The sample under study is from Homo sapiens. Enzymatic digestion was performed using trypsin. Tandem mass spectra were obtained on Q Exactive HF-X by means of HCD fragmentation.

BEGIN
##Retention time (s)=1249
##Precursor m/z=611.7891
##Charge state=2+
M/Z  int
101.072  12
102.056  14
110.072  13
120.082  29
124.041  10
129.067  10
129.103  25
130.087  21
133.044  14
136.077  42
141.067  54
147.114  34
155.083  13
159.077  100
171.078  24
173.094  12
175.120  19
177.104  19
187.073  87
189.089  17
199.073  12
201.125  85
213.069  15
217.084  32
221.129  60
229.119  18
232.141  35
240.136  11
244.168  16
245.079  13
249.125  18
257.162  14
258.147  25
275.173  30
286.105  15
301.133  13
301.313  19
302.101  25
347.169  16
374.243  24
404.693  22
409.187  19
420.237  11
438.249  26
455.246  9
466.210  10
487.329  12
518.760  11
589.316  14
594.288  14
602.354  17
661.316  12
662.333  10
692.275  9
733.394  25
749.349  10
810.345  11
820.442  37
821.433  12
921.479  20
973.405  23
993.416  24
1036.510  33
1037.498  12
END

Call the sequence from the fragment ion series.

From precursor m/z 611.7891 and charge 2+, the neutral mass comes to 1221.564 Da.

y ions in order from the C-terminus, measured from water plus a proton (19.018):
y1 147.114: +128.096 = K
y2 275.173: +128.059 = Q
y3 374.243: +99.070 = V
y4 487.329: +113.086 = L/I
y5 602.354: +115.025 = maybe D
y6 733.394: +131.040 = M
y8 921.479: +188.085 = a gap (could be S + T, in either order)
y9 1036.510: +115.031 = D
Last y ion to whole peptide (MH+): 186.06 = a gap (could be W, or A + D, or E + G, in either order)

Take a proton (1.007) as the start and read the b series from the N-terminus:
b? 187.073: +186.066 = a gap (could be W, or A + D, or E + G, in either order)
b? 302.101: +115.028 = D

These singly charged ions give only part of the sequence: {186.066}D{188.085}M{115.025}LVQK. Any L could be I.

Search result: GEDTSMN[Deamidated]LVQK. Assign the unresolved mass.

GE accounts for the 186.066 gap (calc. 186.064).
TS accounts for the 188.085 gap (calc. 188.080).
N[Deamidated] accounts for the 115.025 gap (calc. 115.027).
Peptide mass: 1221.555 Da (calculated).

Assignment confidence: 0.99
Interpreted peaks: 159.08: a2, 187.07: b2, 147.11: y1, 1036.51: y9, 275.17: y2, 302.10: b3, 733.39: y6, 258.15: y2-NH3, 129.10: y1-H2O, 374.24: y3, 130.09: y1-NH3, 921.48: y8, 602.35: y5, 102.06: imm. E, 257.16: y2-H2O, 101.07: imm. Q, 487.33: y4, 518.76: y9²⁺